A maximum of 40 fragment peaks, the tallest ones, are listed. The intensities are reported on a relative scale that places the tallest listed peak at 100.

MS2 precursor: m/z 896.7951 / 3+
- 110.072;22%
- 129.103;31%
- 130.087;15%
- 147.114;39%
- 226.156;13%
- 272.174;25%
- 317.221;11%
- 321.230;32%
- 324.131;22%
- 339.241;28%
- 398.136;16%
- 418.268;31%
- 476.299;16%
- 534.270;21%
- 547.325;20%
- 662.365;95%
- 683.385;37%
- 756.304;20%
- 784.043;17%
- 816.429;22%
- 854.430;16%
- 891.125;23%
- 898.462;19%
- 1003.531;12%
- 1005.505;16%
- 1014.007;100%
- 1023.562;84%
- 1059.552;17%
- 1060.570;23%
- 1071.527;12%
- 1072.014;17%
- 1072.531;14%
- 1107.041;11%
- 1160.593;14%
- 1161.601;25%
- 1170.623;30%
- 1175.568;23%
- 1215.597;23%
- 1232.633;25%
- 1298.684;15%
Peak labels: 147.114 = y1, 317.221 = y3, 418.268 = y4, 1014.007 = y19++, 1107.041 = y21++, 1175.568 = y22++, 784.043 = y22+++, 226.156 = b2, 339.241 = b3, 476.299 = b4, 662.365 = b6, 1161.601 = b11, 1071.527 = b20++, 129.103 = y1-H2O, 130.087 = y1-NH3, 321.230 = b3-H2O, 891.125 = precursor-NH3+++, 324.131 = internal HAD, 534.270 = internal PIHAD, 110.072 = imm H
Ranking:
  KPIHADPPSFAEQSTSAEILETGIK + a sodium ion in place of a proton (+21.982 Da) (site open) (40%)
  none of these (60%)
Measured neutral mass: 2687.363 Da

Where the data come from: Derived from Saccharomyces cerevisiae. Recorded for this sample: material: mitochondria; genotype: fmp40 deletion; method: Orbitrap Exploris 480, DDA positive mode. Peptides were produced with trypsin as the protease. Fragmentation by HCD.